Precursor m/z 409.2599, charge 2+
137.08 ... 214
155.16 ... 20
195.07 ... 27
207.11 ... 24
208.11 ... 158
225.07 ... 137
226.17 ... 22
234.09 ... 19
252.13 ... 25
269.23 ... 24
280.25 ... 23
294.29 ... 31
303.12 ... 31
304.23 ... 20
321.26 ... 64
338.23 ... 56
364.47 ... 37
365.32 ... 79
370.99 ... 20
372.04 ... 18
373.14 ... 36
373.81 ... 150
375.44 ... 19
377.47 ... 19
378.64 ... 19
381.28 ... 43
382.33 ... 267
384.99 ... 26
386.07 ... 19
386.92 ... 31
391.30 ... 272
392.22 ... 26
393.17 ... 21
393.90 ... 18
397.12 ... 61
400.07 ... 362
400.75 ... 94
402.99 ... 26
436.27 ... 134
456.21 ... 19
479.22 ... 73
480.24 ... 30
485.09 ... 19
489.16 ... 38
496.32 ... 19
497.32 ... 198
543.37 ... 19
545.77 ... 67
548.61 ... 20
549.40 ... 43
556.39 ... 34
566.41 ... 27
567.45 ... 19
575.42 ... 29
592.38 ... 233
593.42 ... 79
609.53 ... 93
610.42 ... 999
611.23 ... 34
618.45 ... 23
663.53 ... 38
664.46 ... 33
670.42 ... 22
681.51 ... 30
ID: AK[Label:13C(6)15N(2)]IDINK[Label:13C(6)15N(2)]
Est. probability: 99%
Could also be: none
Modifications: a heavy SILAC label on K2 and a heavy SILAC label on K7
Elemental formula: C23[13C]12H64N6[15N]4O11
Precursor mass error: +1.5 ppm
Matched intensity: 60%
Protein's organism: Staphylococcus aureus
Neutral mass: 816.505 Da
Residues whose order the peaks leave open: none
Annotation:
137.08,y(1)-H2O
155.16,y(1)
208.11,b(2)
269.23,y(2)
321.26,b(3)
373.81,y(6)²⁺
382.33,y(3)
400.07,parent-H2O²⁺
436.27,b(4)
497.32,y(4)
549.40,b(5)
592.38,y(5)-H2O
610.42,y(5)
611.23,y(5) 13C
663.53,b(6)

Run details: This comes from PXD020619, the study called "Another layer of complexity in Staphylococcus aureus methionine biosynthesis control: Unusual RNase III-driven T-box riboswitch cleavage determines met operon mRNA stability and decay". The analysed material came from Staphylococcus aureus subsp. aureus str. Newman. Enzyme used for proteolysis: trypsin. Fragmentation type: CID. Fragment tolerance: 0.5 m/z.